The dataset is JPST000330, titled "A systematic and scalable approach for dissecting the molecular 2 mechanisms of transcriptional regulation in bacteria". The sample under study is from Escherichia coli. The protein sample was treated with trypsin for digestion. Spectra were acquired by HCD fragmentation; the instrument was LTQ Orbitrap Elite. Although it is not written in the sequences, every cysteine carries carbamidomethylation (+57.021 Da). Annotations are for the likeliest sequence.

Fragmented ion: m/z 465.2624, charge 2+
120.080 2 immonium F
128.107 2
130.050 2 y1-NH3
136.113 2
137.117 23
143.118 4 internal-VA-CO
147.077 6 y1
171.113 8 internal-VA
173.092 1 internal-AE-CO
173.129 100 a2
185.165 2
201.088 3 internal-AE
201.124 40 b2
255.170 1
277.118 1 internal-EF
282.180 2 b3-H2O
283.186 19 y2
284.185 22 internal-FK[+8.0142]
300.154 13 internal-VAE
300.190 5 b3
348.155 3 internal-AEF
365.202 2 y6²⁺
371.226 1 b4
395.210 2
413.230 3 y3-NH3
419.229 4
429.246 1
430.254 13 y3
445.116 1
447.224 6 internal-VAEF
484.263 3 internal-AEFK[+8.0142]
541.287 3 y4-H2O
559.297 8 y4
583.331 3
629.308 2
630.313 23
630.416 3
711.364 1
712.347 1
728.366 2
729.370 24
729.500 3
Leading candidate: SIVAEFK[+8.0142]Q - 99%
PTMs: a heavy SILAC label on K7 | Molecular formula: C36[13C]6H68N8[15N]2O13 | Calculated monoisotopic mass: 928.5109 Da | Precursor mass error: -0.7 ppm | Bond coverage: 6 of 7 | From protein: Acyl-CoA thioester hydrolase YbgC (ybgC, P0A8Z5) | Location: 127-134 | Organism: Escherichia coli